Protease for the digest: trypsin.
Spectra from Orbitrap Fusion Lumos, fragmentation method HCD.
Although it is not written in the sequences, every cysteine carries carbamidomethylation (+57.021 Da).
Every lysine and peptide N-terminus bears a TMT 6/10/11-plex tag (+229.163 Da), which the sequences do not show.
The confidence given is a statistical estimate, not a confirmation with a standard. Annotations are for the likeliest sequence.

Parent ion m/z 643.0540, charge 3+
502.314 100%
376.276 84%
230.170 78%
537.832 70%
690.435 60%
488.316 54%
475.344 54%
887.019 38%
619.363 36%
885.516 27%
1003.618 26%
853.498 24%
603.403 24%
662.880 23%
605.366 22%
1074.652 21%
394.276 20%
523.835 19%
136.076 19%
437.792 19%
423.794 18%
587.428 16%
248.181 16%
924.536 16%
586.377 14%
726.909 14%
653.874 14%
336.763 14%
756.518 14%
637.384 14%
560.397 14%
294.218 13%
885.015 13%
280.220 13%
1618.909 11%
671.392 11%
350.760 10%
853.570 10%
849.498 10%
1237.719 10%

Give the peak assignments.
376.276 is y1; 475.344 is y2; 603.403 is y3; 690.435 is y4; 853.498 is y5; 924.536 is y6; 587.428 is b1; 294.218 is b1 2+; 350.760 is b2 2+; 394.276 is b3 2+; 437.792 is b4 2+; 1003.618 is b5; 502.314 is b5 2+; 1074.652 is b6; 537.832 is b6 2+; 1237.719 is b7; 619.363 is b7 2+; 662.880 is b8 2+; 726.909 is b9 2+; 586.377 is y3-NH3; 653.874 is b8-H2O 2+; 637.384 is prec-NH3 3+; 136.076 is Imm-Y; 230.170 is whole tag

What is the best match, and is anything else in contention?
KLSSEAYSQVK [99%]

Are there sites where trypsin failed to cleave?
Missed cleavages: 1; C-terminal to K1.